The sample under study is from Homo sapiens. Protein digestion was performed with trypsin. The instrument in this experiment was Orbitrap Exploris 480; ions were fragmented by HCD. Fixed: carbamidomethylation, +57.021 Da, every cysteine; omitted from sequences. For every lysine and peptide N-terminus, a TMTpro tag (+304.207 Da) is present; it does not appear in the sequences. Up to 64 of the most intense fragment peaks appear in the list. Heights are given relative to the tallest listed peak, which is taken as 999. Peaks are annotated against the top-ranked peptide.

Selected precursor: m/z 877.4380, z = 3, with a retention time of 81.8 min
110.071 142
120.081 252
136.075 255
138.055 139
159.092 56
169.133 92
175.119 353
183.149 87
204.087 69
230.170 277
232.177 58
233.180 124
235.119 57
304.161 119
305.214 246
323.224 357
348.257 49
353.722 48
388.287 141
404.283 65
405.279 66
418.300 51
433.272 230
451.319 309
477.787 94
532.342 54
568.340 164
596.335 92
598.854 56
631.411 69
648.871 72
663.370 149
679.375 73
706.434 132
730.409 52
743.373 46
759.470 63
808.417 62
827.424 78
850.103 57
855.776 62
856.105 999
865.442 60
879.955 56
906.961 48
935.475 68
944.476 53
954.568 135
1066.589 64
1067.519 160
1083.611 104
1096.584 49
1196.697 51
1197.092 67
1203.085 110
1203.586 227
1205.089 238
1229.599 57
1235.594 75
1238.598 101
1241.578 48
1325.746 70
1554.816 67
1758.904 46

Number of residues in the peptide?
Residue count: 16.

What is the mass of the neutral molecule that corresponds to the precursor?
Neutral mass = 3 × (m/z − 1.00728) = 2629.292 Da.

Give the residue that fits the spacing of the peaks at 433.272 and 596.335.
The interval measures 163.063 and matches tyrosine (Y), residue mass 163.063.

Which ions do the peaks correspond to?
175.12 → y1
304.16 → y2
954.57 → y5
477.79 → y5^2
1083.61 → y6
1196.70 → y7
598.85 → y7^2
1325.75 → y8
663.37 → y8^2
1554.82 → y10
1758.90 → y12
879.96 → y12^2
944.48 → y13^2
433.27 → b1
596.34 → b2
743.37 → b3
1066.59 → y6-NH3
935.48 → y13-H2O^2
679.38 → b3-CH4SO
808.42 → b4-CH4SO
865.44 → b5-CH4SO
1241.58 → b8-CH4SO
405.28 → a1
568.34 → a2
856.11 → prec-CH4SO^3
120.08 → imm F
136.08 → imm Y
305.21 → tag ion

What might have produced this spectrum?
1) QYM[+15.9949]EGFNDELEAFKER - 99%